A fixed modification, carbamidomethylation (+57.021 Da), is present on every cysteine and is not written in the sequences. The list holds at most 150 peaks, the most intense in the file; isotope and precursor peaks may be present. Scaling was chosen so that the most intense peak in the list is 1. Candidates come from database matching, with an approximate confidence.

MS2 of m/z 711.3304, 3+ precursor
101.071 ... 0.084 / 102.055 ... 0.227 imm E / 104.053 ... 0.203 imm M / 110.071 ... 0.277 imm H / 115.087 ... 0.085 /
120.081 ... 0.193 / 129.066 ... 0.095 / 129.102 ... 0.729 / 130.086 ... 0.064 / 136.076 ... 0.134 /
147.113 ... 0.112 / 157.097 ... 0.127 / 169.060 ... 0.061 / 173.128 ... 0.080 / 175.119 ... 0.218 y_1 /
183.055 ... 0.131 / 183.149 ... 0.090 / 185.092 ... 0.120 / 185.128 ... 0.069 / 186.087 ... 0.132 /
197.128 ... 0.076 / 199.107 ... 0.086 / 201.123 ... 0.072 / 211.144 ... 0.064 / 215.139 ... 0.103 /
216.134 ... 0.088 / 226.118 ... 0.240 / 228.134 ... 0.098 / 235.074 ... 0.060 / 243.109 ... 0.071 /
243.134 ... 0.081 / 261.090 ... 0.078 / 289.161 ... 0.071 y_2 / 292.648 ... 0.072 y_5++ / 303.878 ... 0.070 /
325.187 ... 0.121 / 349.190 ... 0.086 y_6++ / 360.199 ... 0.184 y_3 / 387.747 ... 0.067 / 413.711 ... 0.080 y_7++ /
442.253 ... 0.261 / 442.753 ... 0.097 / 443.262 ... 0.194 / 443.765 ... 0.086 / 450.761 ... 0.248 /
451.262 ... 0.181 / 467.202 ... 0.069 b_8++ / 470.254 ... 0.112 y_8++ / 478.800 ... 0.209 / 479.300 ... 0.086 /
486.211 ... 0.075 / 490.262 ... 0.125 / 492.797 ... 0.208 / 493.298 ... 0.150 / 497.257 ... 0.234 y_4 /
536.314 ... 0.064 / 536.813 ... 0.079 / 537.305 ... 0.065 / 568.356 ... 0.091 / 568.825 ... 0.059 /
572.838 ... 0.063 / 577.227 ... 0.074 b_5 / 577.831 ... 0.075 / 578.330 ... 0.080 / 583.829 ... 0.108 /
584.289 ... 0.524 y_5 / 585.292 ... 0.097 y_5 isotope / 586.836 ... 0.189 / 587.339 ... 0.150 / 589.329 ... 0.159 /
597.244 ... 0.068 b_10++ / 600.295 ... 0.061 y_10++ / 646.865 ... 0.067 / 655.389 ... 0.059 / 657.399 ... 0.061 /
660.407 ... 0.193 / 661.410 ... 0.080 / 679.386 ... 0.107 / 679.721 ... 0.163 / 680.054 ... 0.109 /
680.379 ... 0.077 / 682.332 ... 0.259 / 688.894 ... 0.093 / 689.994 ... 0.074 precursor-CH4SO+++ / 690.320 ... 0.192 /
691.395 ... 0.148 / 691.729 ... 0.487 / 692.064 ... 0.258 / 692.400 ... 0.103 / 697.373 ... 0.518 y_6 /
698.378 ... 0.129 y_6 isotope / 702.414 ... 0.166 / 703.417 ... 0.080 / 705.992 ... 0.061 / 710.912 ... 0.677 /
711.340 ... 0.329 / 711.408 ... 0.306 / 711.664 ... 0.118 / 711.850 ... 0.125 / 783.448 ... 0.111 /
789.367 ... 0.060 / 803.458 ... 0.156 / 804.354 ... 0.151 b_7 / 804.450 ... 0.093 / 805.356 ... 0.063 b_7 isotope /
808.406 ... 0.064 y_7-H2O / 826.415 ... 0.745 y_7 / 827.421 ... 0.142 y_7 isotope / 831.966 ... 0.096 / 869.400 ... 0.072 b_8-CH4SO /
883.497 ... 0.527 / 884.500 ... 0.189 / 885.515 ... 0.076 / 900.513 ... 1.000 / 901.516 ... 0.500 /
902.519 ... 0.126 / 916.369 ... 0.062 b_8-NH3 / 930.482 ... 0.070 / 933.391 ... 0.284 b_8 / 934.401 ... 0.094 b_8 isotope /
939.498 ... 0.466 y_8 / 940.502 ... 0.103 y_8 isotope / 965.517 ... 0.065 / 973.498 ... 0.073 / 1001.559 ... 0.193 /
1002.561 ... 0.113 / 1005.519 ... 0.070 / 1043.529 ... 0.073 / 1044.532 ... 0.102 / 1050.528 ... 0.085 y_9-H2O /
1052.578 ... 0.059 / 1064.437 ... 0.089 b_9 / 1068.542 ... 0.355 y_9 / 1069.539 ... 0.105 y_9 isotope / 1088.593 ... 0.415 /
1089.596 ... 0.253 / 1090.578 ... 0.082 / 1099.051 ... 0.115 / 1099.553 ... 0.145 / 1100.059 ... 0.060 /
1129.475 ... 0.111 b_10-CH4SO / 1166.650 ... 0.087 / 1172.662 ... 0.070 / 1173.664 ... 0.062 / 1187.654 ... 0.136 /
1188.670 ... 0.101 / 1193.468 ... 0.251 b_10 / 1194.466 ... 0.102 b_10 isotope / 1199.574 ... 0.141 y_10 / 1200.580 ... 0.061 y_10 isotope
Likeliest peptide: KM[+15.9949]EGDLNEMEIQ[+0.9840]LSHANR (99%)
Chemical formula: C86H142N26O33S2
Monoisotopic mass: 2130.9674 Da
Mass error: +0.9 ppm
Observed mass: 2130.969 Da
Order not fixed by the main ion series: K1-D5, L6-N7

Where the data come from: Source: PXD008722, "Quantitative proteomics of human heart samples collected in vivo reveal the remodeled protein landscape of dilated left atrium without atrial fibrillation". The sample is from Homo sapiens. Conditions of this sample: material: right atrium biopsy; clinical group: mitral valve regurgitation; fraction: 5. Protein digestion was performed with trypsin. Instrument: Q Exactive; fragmentation: HCD.